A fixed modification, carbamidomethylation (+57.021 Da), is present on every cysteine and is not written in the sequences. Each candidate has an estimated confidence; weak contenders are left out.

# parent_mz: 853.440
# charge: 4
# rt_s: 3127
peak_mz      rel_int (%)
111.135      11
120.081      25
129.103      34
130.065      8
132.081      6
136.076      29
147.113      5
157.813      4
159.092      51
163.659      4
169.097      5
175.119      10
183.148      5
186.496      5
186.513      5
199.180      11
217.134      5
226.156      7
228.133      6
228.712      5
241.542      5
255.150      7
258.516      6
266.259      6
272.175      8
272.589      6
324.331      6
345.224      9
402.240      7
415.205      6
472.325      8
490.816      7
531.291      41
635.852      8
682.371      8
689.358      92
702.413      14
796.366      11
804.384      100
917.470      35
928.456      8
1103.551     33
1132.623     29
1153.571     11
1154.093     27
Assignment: [+43.0058]-GIKQVYMSLPQGEKVQAMYIWIDGTGEGLR, tentative, 55%; another sequence or form, tentative, 45%
Ion assignments:
ion	m/z
Imm-Y	136.08
Imm-W	159.09
y1	175.12
int QV	228.13
y3	345.22
y5	531.29
y7	689.36
y8	804.38
y9	917.47
y10	1103.55

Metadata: The sample derives from Homo sapiens. Protein digestion was performed with trypsin. Frag. method: HCD.